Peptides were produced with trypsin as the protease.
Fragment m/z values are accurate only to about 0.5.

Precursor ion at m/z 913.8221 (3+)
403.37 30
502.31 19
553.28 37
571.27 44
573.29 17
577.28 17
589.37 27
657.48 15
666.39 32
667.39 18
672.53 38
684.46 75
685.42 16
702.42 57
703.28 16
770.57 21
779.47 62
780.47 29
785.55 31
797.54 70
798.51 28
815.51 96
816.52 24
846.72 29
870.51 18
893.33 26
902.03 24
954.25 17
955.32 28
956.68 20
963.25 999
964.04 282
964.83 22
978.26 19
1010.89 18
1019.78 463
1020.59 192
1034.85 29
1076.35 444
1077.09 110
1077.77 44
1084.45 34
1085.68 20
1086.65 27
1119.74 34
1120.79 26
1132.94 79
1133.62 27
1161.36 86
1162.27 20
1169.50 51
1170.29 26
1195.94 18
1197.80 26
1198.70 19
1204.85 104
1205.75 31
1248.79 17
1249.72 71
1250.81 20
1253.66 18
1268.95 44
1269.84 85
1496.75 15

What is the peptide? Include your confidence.
TTESGLIIPGSASEKPSEGIIVAVGNGR
Conf.: near certain

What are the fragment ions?
- 963.25: y20^2+
- 1019.78: y21^2+
- 1076.35: y22^2+
- 1204.85: y25^2+
- 815.51: b8
- 1161.36: y24^2+
- 1132.94: y23^2+
- 684.46: b7-H2O
- 702.42: b7
- 571.27: b6-H2O
- 1119.74: b23^2+
- 785.55: y8
- 403.37: y4
- 1034.85: b21^2+
- 589.37: b6
- 1197.80: b25^2+
- 816.52: b8 M+1
- 685.42: b7-H2O M+1
- 703.28: b7 M+1